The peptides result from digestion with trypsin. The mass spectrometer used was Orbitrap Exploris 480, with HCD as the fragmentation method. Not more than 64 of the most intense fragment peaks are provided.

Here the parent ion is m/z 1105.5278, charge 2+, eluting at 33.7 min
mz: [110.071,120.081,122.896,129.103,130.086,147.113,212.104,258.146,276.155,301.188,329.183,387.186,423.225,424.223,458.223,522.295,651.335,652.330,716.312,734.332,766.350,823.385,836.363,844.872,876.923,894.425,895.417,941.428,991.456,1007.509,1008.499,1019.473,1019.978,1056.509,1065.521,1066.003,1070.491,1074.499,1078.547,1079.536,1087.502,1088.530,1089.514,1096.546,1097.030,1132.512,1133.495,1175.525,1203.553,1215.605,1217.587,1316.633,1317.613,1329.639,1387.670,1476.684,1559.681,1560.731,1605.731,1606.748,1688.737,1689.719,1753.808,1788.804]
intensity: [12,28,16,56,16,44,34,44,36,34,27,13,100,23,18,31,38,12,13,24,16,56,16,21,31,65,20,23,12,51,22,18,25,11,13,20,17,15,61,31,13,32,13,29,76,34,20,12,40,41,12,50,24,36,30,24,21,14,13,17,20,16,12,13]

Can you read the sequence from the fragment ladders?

The precursor sits at m/z 1105.5278 with charge 2+, so the neutral mass is 2209.041 Da.

We read the y series from the C-terminus, starting from water plus a proton (19.018):
y1 147.113: +128.095 = K
y2 276.155: +129.042 = E
y3 423.225: +147.070 = F
y4 522.295: +99.070 = V
y5 651.335: +129.040 = E
y6 766.350: +115.015 = D
y7 823.385: +57.035 = G
y8 894.425: +71.040 = A
y9 1007.509: +113.084 = L/I
y10 1078.547: +71.038 = A
y11 1215.605: +137.058 = H
y12 1329.639: +114.034 = N
y14 1605.731: +276.092 = a mass that would fit E + F, or E + M(+15.99)
Final y -> MH+: 604.32 = a gap (residues unknown)

Reading from the N-terminal end, the b series starts at a proton (1.007):
b 329.183: +328.176 = a gap (residues unknown)
b 458.223: +129.040 = E
b 734.332: +276.109 = a mass that would fit E + F
b 1132.512: +398.180 = a gap (residues unknown)
b 1203.553: +71.041 = A
b 1316.633: +113.080 = L/I
b 1387.670: +71.037 = A

Joining the ladders at b 458.223 and y 1605.731: 147.10 = F
Joining the ladders at b 734.332 and y 1605.731: 129.01 = E
Joining the ladders at b 734.332 and y 1329.639: 147.08 = F

What the steps support is (328.176 Da)EFEFNHALAGDEVFEK; they leave the rest open. L is written for L/I.

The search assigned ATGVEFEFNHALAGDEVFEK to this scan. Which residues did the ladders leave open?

328.176: ATGV, 328.175 by calculation
Calculated mass 2209.033 Da; observed 2209.041 Da.

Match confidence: firm, 99%
Labelled peaks:
ion	m/z
y1	147.113
y2	276.155
y3	423.225
y4	522.295
y5	651.335
y6	766.350
y7	823.385
y8	894.425
y9	1007.509
y10	1078.547
y11	1215.605
y12	1329.639
y13	1476.684
y14	1605.731
y15++	876.923
y16++	941.428
y18++	1019.473
b4	329.183
b5	458.223
b7	734.332
b10	1132.512
b11	1203.553
b12	1316.633
b13	1387.670
b16	1688.737
b16++	844.872
y1-H2O	129.103
y1-NH3	130.086
y2-H2O	258.146
b3-H2O	212.104
b7-H2O	716.312
b16-NH3++	836.363
a4	301.188
p-NH3++	1097.030
int(TGVE)	387.186
H immonium	110.071
F immonium	120.081
y18++ M+1	1019.978